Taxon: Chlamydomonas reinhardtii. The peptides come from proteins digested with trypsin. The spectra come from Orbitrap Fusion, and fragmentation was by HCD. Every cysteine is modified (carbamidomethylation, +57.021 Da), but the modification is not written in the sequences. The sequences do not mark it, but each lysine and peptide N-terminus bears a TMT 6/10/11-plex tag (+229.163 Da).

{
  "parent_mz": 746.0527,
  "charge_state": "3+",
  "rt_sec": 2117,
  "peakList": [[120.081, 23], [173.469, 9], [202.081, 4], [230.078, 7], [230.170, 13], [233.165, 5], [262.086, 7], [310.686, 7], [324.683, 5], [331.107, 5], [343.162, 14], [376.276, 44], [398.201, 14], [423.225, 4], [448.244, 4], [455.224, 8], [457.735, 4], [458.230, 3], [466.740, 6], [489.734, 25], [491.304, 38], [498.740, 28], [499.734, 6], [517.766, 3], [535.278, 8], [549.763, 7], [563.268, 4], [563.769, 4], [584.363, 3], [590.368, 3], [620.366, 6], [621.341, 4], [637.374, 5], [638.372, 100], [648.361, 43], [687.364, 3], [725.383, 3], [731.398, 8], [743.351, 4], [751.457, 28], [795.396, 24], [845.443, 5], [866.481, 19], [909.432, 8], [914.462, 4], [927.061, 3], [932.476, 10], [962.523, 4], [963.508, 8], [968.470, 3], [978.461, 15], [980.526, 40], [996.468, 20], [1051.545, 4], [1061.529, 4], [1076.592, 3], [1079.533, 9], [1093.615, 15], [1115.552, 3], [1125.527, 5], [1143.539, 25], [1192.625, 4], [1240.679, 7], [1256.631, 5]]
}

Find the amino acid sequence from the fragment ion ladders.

Converting the precursor at m/z 746.0527 (3+) to neutral mass gives 2235.136 Da.

The y ladder begins at 19.018 (water plus a proton) and is read from the C-terminus:
y1 376.276: +357.258 = K(+229.16)
y2 491.304: +115.028 = D
y3 638.372: +147.068 = F
y4 751.457: +113.085 = L/I
y5 866.481: +115.024 = D
y6 980.526: +114.045 = N
y7 1093.615: +113.089 = L/I
y8 1240.679: +147.064 = F
Difference between MH+ and the last y ion: 995.46 = an unresolved gap

Stepping through the b ions from the N-terminus, beginning from a proton (1.007):
b2 448.244: +447.237 = a gap that fits A + M(+15.99), or M + S, after taking off the terminal +229.16 (order open)
b3 535.278: +87.034 = S
b4 648.361: +113.083 = L/I
b5 795.396: +147.035 = M(+15.99)
b6 909.432: +114.036 = N
b7 996.468: +87.036 = S
b8 1143.539: +147.071 = F
b9 1256.631: +113.092 = L/I

These singly charged ions give only part of the sequence: {447.237}SLM(ox)NSFLNDLFDK. L is written for L/I.

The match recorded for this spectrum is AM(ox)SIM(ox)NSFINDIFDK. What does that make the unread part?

(tmt)-AM(ox) accounts for the 447.237 gap (calc. 447.235).
The whole peptide comes to 2235.132 Da, against 2235.136 measured.

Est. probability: 0.99
Peak assignments: 120.081: immonium F; 202.081: internal-NS; 230.078: internal-ND; 230.170: tag ion; 262.086: internal-M(ox)N; 310.686: y3-H2O^2; 343.162: internal-IND; 376.276: y1; 448.244: b2; 491.304: y2; 535.278: b3; 584.363: b4-CH4SO; 620.366: y3-H2O; 621.341: y3-NH3; 638.372: y3; 648.361: b4; 731.398: b5-CH4SO; 751.457: y4; 795.396: b5; 845.443: b6-CH4SO; 866.481: y5; 909.432: b6; 932.476: b7-CH4SO; 962.523: y6-H2O; 963.508: y6-NH3; 968.470: y14^2; 978.461: b7-H2O; 980.526: y6; 996.468: b7; 1076.592: y7-NH3; 1093.615: y7; 1115.552: a8; 1125.527: b8-H2O; 1143.539: b8; 1192.625: b9-CH4SO; 1240.679: y8; 1256.631: b9